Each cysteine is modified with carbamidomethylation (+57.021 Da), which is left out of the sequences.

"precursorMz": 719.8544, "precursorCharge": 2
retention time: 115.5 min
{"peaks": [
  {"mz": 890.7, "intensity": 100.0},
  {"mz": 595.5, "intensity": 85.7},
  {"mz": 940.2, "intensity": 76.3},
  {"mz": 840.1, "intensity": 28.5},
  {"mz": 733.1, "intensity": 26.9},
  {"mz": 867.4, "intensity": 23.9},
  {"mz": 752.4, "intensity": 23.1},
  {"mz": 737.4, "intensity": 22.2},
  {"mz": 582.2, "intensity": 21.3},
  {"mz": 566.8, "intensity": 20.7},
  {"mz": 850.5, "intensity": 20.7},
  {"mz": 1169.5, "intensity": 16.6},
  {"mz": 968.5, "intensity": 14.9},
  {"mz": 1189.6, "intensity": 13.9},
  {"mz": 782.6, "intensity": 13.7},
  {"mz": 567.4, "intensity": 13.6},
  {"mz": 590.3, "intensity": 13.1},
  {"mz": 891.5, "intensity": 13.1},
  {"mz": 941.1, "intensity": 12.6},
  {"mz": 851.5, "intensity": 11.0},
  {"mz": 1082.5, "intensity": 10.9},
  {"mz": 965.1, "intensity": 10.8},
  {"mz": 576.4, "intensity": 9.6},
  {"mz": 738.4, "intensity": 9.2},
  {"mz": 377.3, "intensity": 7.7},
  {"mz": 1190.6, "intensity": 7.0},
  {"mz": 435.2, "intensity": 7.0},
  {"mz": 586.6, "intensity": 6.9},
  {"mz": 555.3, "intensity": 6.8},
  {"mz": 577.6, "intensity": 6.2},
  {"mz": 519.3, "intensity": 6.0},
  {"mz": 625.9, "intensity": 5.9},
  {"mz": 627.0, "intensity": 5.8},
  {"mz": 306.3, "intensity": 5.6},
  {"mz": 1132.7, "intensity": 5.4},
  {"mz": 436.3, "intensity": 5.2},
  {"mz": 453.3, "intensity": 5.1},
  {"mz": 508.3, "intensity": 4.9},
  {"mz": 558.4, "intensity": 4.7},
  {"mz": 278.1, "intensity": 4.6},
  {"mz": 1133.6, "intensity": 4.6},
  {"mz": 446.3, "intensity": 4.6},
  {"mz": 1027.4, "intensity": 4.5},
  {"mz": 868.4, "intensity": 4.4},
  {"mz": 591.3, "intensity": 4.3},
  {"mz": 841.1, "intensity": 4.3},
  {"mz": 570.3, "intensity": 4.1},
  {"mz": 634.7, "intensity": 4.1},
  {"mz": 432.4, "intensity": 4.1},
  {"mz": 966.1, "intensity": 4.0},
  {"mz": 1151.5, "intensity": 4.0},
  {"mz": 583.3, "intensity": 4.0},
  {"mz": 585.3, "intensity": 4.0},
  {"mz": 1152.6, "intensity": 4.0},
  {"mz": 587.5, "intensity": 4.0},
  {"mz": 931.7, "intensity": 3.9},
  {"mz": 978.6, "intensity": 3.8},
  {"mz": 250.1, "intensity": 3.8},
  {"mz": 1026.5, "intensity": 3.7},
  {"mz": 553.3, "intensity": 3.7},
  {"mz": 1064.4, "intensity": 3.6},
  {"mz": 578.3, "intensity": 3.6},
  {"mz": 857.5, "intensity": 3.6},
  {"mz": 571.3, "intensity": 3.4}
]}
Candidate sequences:
* LGVSNTDGLFEMR | high
Mods: none
Chemical formula: C61H99N17O21S
Monoisotopic mass: 1437.6922 Da
Mass error: +1.4 ppm
Bond coverage: 8 of 12
Protein's organism: Bdellovibrio bacteriovorus
Neutral mass: 1437.694 Da
Order taken from the database: L1-V3, G8-L9, M12-R13
Fragment matches:
ion	m/z
y2	306.3
y3	435.2
y4	582.2
y6	752.4
y7	867.4
y8	968.5
y9	1082.5
y10	1169.5
y10^2+	585.3
b9	857.5
b11	1133.6
y7-17	850.5
y10-18	1151.5
y10-18^2+	576.4
b5-18	453.3
b6-17	555.3
y4 M+1	583.3
y7-17 M+1	851.5
y7 M+1	868.4

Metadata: Experimental condition: organism: Bdellovibrio bacteriovorus; material: cells; extract: sucrose gradient top fraction (soluble cytosolic proteins); method: LTQ Orbitrap Velos, CID, 120 min stepped gradient. Proteins were proteolysed with trypsin. Peptides were fragmented with CID. Expect fragment mass errors of up to 0.5 m/z.